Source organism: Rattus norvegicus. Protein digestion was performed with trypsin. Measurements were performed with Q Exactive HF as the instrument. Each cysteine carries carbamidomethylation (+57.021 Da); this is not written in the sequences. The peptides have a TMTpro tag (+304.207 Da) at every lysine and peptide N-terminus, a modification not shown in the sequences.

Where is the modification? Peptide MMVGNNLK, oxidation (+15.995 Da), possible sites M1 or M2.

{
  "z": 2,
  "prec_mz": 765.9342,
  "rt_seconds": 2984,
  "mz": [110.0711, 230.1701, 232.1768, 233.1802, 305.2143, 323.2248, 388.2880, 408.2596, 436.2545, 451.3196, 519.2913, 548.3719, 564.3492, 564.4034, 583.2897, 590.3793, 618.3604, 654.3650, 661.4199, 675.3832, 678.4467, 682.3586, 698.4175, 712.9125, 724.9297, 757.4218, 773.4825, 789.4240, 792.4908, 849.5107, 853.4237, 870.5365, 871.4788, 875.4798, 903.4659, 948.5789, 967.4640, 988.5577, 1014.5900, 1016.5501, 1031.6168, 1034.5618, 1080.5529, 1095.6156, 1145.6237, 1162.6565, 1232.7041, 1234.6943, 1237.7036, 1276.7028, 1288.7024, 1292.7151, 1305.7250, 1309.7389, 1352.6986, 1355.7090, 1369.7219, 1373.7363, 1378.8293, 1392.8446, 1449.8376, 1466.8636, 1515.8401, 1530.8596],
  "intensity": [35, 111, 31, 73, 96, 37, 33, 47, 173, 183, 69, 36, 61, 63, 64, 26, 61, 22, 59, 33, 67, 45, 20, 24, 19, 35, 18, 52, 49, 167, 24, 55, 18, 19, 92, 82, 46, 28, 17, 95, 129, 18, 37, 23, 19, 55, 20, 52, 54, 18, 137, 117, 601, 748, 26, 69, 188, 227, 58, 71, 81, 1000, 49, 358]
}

Supporting ion data: b1 at 436.2545 and y7 at 1095.6156. Fit: M2, not M1. Site assignment: M2 (MM[Oxidation]VGNNLK).

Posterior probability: 99%
Labelled peaks: 451.3196 y1; 564.4034 y2; 678.4467 y3; 792.4908 y4; 849.5107 y5; 948.5789 y6; 1095.6156 y7; 436.2545 b1; 583.2897 b2; 682.3586 b3; 853.4237 b5; 967.4640 b6; 1080.5529 b7; 661.4199 y3-NH3; 1031.6168 y7-CH4SO; 519.2913 b2-CH4SO; 618.3604 b3-CH4SO; 675.3832 b4-CH4SO; 789.4240 b5-CH4SO; 903.4659 b6-CH4SO; 1016.5501 b7-CH4SO; 408.2596 a1; 654.3650 a3; 757.4218 precursor-NH3²⁺; 1530.8596 precursor; 305.2143 cleaved tag